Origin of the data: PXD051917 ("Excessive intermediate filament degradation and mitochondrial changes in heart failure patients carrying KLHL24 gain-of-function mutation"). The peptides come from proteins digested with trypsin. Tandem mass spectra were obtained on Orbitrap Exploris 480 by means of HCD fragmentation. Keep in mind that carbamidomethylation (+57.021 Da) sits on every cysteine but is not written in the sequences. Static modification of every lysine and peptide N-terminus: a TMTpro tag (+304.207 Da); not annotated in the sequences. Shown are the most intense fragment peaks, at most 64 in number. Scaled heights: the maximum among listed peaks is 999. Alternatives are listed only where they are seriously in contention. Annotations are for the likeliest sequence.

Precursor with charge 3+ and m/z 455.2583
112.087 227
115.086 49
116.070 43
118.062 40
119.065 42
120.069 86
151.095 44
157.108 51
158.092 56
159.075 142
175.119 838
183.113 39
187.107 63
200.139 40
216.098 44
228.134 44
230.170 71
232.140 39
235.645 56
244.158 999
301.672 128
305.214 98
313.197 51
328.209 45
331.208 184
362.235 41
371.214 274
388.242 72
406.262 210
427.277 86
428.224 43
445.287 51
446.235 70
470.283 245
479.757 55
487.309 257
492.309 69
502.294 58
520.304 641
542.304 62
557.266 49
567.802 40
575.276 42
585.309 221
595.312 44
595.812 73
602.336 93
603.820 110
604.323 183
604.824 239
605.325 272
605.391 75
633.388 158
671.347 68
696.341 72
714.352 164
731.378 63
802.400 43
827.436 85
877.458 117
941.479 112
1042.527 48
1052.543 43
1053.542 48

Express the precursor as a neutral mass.
Using (m/z − 1.00728) × 3, the mass is 1362.753 Da.

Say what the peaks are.
175.119 y1 +R | 388.242 y3 +GR | 487.309 y4 +V | 244.158 y4^2 | 602.336 y5 +D | 301.672 y5^2 | 731.378 y6 +E | 479.757 y8^2 +NL | 406.262 b1 +T | 520.304 b2 +N | 633.388 b3 +L | 877.458 b5 +ED | 157.108 y1-H2O | 158.092 y1-NH3 | 371.214 y3-NH3 | 470.283 y4-NH3 | 235.645 y4-NH3^2 | 585.309 y5-NH3 | 714.352 y6-NH3 | 827.436 y7-NH3 | 941.479 y8-NH3 | 502.294 b2-H2O | 492.309 a2 | 605.391 a3 | 200.139 internal NL-CO | 228.134 internal NL | 313.197 internal VGR | 428.224 internal DVGR | 112.087 imm(R-NH3) | 305.214 cleaved tag

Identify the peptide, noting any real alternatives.
TNLEDVGRR
Conf.: 0.99

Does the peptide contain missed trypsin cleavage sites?
1 missed: after R8.